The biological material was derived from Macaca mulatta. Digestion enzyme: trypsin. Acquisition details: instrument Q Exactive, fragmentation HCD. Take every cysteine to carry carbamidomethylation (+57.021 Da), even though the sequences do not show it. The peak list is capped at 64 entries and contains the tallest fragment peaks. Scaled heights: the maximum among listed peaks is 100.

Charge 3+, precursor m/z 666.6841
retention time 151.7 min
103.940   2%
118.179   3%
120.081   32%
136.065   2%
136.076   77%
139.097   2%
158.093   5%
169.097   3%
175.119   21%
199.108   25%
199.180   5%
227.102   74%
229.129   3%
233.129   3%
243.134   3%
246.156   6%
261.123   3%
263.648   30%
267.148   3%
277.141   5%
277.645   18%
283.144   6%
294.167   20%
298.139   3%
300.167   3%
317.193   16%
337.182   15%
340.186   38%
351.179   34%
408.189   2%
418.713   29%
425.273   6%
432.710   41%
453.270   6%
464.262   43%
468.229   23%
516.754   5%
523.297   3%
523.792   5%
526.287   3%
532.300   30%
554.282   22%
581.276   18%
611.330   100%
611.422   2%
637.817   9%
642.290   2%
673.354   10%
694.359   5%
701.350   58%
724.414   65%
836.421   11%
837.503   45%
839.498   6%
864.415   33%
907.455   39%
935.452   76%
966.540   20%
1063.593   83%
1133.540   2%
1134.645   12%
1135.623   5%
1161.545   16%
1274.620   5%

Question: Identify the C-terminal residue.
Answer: The residue is arginine (R).

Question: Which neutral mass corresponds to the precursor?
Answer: 1997.030 Da [(m/z − 1.00728) × 3].

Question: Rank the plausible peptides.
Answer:
1. RHPYFYAPELLFFAAR (99%)

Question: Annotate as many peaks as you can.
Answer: 611.330: y5; 1063.593: y9; 136.076: Y immonium; 935.452: b7; 227.102: int PE; 724.414: y6; 701.350: b5; 837.503: y7; 464.262: y4; 432.710: b6^2; 907.455: a7; 340.186: int PEL; 351.179: b5^2; 864.415: b6; 120.081: F immonium; 532.300: y9^2; 199.108: int PE-CO; 468.229: b7^2; 554.282: b4; 175.119: y1; 294.167: b2; 966.540: y8; 581.276: b9^2; 277.645: b4^2; 1161.545: b9; 317.193: y3; 836.421: a6; 673.354: a5; 637.817: b10^2; 453.270: int PELL; 246.156: y2; 158.093: y1-NH3; 277.141: b2-NH3; 1274.620: b10; 516.754: b8^2; 694.359: b11^2; 523.792: y9-NH3^2; 261.123: int PY; 523.297: y9-H2O^2; 298.139: int APE; 300.167: y3-NH3; 229.129: y2-NH3; 243.134: int EL; 526.287: a4; 233.129: int PY-CO; 169.097: int AP; 642.290: int PYFYA; 408.189: int PYF

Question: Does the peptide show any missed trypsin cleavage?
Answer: Yes, 1; the enzyme did not cut after R1.

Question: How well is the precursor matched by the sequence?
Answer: With a calculated m/z of 666.6843, the error comes to -0.4 ppm.

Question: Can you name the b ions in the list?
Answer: b2, b4, b5, b6, b7, b8, b9, b10 and b11.

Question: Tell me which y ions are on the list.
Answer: y1, y2, y3, y4, y5, y6, y7, y8 and y9.